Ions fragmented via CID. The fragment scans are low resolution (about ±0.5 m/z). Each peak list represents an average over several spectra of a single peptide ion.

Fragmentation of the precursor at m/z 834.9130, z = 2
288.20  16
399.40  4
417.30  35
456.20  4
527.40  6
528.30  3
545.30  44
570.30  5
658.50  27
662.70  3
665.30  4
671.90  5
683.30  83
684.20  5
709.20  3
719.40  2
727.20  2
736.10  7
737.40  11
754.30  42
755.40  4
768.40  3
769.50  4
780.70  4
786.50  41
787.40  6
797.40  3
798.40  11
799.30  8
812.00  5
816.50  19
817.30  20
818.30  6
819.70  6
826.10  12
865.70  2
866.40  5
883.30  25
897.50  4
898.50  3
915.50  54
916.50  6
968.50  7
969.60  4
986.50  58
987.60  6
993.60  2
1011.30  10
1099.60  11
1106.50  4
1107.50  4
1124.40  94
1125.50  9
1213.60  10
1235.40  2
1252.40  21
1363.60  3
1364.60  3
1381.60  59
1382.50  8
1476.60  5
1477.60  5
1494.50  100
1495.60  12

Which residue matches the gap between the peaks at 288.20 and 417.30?
The observed gap, 129.10, agrees with the residue mass of glutamate (E), 129.04.

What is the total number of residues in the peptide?
14 residues.

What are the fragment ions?
288.20 is y2, 417.30 is y3, 456.20 is b4, 545.30 is y4, 570.30 is b5, 658.50 is y5, 665.30 is b6-H2O, 671.90 is y11²⁺, 683.30 is b6, 684.20 is b6 iso1, 736.10 is y12²⁺, 737.40 is b7-NH3, 754.30 is b7, 755.40 is b7 iso1, 768.40 is y6-H2O, 786.50 is y6, 787.40 is y6 iso1, 826.10 is precursor-H2O²⁺, 866.40 is b8-NH3, 883.30 is b8, 897.50 is y7-H2O, 915.50 is y7, 916.50 is y7 iso1, 968.50 is y8-H2O, 969.60 is y8-H2O iso1, 986.50 is y8, 987.60 is y8 iso1, 1011.30 is b9, 1099.60 is y9, 1106.50 is b10-H2O, 1124.40 is b10, 1125.50 is b10 iso1, 1213.60 is y10, 1252.40 is b11, 1363.60 is b12-H2O, 1381.60 is b12, 1382.50 is b12 iso1, 1476.60 is b13-H2O, 1477.60 is b13-NH3, 1494.50 is b13, 1495.60 is b13 iso1

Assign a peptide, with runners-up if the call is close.
Q(-17.03)SQENLAEQLQELR
P(correct): 99%
Other possibilities: n/a

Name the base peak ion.
The annotation at m/z 1494.50 is b13, which stands for the first 13 residues (QSQENLAEQLQEL), charge 1+.

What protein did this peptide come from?
Large ribosomal subunit protein uL29 (rpl35, O74904), residues 11 to 24.